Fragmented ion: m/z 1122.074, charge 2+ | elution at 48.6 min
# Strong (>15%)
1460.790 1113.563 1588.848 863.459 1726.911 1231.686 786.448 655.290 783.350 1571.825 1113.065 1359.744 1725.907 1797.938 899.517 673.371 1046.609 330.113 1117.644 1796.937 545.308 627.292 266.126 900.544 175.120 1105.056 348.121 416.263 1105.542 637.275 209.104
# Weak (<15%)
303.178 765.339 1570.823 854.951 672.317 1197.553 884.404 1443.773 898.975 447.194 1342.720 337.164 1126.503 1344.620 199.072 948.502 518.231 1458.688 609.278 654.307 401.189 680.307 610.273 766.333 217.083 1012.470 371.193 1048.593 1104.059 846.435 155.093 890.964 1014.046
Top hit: ESMVAHQTQNAFLLQEIQR (confidence 0.99)
Theoretical neutral mass: 2242.1165 Da
Share of listed intensity explained: 88%
Bonds covered: 17 of 18
Protein: PH domain-containing protein DDB_G0275795 (DDB_G0275795, Q1ZXL0)
Protein positions: 679-697
Organism: Dictyostelium discoideum
Observed mass: 2242.133 Da
Order taken from the database: E1-S2
Peak labels: 175.12: y1, 199.07: b2-H2O, 209.10: int AH, 217.08: b2, 266.13: int HQ, 303.18: y2, 330.11: b3-H2O, 337.16: int AHQ, 348.12: b3, 371.19: int LQE, 416.26: y3, 447.19: b4, 518.23: b5, 545.31: y4, 627.29: a6, 637.28: b6-H2O, 655.29: b6, 673.37: y5, 765.34: b7-H2O, 766.33: b7-NH3, 783.35: b7, 786.45: y6, 854.95: y14-NH3^2+, 863.46: y14^2+, 884.40: b8, 898.98: y15^2+, 948.50: y16^2+, 1012.47: b9, 1014.05: y17^2+, 1046.61: y8, 1113.07: precursor-H2O^2+, 1113.56: precursor-NH3^2+, 1117.64: y9, 1126.50: b10, 1197.55: b11, 1231.69: y10, 1342.72: y11-NH3, 1344.62: b12, 1359.74: y11, 1443.77: y12-NH3, 1460.79: y12, 1570.82: y13-H2O, 1571.83: y13-NH3, 1588.85: y13, 1725.91: y14, 1726.91: y14 M+1, 1796.94: y15, 1797.94: y15 M+1

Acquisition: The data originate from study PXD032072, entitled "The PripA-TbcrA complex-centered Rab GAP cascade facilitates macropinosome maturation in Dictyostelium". The analysed material came from Dictyostelium discoideum. Proteins were cut into peptides with trypsin. How were the spectra acquired? On Q Exactive, using HCD.